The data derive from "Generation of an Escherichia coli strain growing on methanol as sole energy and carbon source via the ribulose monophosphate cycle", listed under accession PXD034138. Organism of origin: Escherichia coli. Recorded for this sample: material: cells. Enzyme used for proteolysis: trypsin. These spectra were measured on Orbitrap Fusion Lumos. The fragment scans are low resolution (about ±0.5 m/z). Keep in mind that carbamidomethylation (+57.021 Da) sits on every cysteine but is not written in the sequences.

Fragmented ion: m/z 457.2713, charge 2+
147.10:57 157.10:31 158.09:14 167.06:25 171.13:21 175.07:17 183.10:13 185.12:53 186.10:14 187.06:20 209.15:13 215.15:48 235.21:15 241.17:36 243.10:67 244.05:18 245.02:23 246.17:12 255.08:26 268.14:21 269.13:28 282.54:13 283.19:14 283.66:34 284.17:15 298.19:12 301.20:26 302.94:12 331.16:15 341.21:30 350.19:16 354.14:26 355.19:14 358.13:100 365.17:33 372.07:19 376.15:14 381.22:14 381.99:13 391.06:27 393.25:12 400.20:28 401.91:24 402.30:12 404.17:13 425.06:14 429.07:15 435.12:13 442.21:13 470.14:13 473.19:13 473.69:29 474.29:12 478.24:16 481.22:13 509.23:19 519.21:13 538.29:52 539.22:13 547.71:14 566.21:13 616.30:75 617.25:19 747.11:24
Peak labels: {"147.10": "y1", "157.10": "a2", "167.06": "b2-H2O", "185.12": "b2", "298.19": "b3", "365.17": "y6 2+", "404.17": "y3", "519.21": "y4", "616.30": "y5", "617.25": "y5 iso1"}
Proposed peptide: ALLPDKEK
Probability: 0.95
Molecular formula: C41H72N10O13 | Calculated mass: 912.5280 Da | Share of listed intensity explained: 22% | Backbone bonds with an ion: 5 of 7 | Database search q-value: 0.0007 | Species: Escherichia coli | Neutral mass: 912.528 Da